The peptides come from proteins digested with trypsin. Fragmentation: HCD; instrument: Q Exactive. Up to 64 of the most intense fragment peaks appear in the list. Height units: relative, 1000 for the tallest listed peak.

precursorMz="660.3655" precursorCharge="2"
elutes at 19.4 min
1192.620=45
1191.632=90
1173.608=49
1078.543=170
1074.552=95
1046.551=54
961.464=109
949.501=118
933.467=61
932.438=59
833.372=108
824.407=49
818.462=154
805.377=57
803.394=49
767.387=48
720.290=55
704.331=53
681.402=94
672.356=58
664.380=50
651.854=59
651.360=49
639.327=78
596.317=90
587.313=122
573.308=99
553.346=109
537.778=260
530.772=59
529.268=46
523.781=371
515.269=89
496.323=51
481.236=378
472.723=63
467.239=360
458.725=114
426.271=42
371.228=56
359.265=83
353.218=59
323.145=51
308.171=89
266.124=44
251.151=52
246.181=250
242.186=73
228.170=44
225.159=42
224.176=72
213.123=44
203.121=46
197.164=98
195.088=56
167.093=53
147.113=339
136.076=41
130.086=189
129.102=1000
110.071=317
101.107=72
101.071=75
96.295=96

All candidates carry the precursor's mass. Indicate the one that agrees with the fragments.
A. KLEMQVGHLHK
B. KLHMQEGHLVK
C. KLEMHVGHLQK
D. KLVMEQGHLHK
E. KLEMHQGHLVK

The peptide is KLEMHQGHLVK (E). Matched fragment ions of the b and y series: 10 for A, 17 for B, 12 for C, 7 for D and 22 for E.

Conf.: 99%
Annotated peaks: y1 147.113; y2 246.181; y3 359.265; y4 496.323; y5 553.346; y6 681.402; y7 818.462; y8 949.501; y9 1078.543; y10 1191.632; y10^2 596.317; b2 242.186; b3 371.228; b5 639.327; b6 767.387; b7 824.407; b8 961.464; b8^2 481.236; b9 1074.552; b9^2 537.778; b10 1173.608; b10^2 587.313; y1-H2O 129.102; y1-NH3 130.086; y2-H2O 228.170; y6-NH3 664.380; y9-H2O^2 530.772; b2-H2O 224.176; b2-NH3 225.159; b3-H2O 353.218; b8-NH3^2 472.723; b9-NH3^2 529.268; a1 101.107; a8 933.467; a9 1046.551; parent-H2O^2 651.360; parent-NH3^2 651.854; GH-CO internal 167.093; GH internal 195.088; HL internal 251.151; HQ internal 266.124; GHL internal 308.171; HQG internal 323.145; imm(Q) 101.071; imm(H) 110.071